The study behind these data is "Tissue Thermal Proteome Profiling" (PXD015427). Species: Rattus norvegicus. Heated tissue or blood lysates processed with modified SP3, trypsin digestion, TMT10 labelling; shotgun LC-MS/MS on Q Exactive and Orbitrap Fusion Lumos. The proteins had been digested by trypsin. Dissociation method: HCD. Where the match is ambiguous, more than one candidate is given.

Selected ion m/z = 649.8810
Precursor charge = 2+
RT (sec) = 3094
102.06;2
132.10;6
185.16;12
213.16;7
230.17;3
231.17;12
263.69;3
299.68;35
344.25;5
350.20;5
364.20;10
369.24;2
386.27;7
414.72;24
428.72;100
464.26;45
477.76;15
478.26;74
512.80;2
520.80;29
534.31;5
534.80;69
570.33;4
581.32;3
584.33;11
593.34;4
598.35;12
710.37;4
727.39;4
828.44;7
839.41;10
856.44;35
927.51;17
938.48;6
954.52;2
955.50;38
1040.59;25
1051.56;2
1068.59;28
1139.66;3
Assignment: (tmt)-RPDEEVLVL [99%]
PTMs: a TMT 6/10/11-plex tag on the N-terminus | Elemental formula: C55[13C]4H100N13[15N]O18 | Mass error: +2.3 ppm | Intensity explained: 71% | Bonds covered: 7 of 8 | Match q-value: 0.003 | Specificity: one end was not made by the enzyme
Peak annotations: 428.72 is b5++ | 478.26 is b6++ | 534.80 is b7++ | 955.50 is b6 | 856.44 is b5 | 1068.59 is b7 | 1040.59 is a7 | 927.51 is a6 | 231.17 is y2 | 598.35 is b3 | 584.33 is b8++ | 364.20 is b4++ | 839.41 is b5-NH3 | 828.44 is a5 | 386.27 is b1 | 213.16 is y2-H2O | 132.10 is y1 | 938.48 is b6-NH3 | 727.39 is b4 | 710.37 is b4-NH3 | 581.32 is b3-NH3 | 230.17 is intact tag | 1051.56 is b7-NH3 | 102.06 is imm(E)